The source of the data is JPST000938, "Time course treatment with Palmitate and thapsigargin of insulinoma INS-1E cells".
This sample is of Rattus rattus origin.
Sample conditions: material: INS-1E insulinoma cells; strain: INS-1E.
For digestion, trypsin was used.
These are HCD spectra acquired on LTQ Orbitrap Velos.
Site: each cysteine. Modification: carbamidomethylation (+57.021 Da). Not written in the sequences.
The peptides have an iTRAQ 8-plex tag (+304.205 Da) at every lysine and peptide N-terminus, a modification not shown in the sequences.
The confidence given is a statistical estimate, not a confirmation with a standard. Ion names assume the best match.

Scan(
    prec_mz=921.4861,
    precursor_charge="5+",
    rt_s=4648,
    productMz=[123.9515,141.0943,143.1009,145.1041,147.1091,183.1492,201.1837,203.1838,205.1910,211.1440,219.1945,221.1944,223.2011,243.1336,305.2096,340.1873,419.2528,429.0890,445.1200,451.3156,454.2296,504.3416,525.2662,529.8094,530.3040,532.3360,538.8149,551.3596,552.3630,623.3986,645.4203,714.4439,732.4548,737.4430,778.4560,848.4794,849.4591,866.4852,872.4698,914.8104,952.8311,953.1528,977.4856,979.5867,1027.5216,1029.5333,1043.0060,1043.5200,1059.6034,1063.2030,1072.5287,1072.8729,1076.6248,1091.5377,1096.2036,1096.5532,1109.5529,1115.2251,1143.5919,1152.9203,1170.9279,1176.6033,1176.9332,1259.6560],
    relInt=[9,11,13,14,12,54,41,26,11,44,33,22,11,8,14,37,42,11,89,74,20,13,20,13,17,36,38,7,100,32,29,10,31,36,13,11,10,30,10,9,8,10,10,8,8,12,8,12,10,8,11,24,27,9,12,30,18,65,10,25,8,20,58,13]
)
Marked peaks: 183.1492 PL-CO internal, 211.1440 PL internal, 243.1336 LE internal, 305.2096 whole tag, 340.1873 PLE internal, 419.2528 b1, 451.3156 y1, 454.2296 PLEN internal, 504.3416 a2, 525.2662 PLENA internal, 529.8094 y7-H2O^2, 530.3040 y7-NH3^2, 532.3360 b2, 538.8149 y7^2, 552.3630 y2, 623.3986 y3, 645.4203 b3, 714.4439 b4-H2O, 732.4548 b4, 737.4430 y4, 848.4794 y5-H2O, 849.4591 y5-NH3, 866.4852 y5, 914.8104 b17^3, 952.8311 b18^3, 953.1528 b18^3 13C, 977.4856 b13^2, 979.5867 y6, 1029.5333 b20^3, 1059.6034 y7-NH3, 1072.5287 b21^3, 1072.8729 b21^3 13C, 1076.6248 y7, 1091.5377 b15^2, 1096.2036 b22^3, 1096.5532 b22^3 13C, 1115.2251 b23^3, 1152.9203 b24^3, 1176.6033 b25^3, 1176.9332 b25^3 13C, 1259.6560 b8
Putative IDs:
* NIISPPW(+31.99)DFRDFEVEKQNTEEAGLAPLENATK	85%
Modifications: dioxidation on W7; Matched intensity: 73%; From protein: CDC16 cell division cycle 16 homolog (S. cerevisiae) (Cdc16, Q4V884); Protein positions: 557-588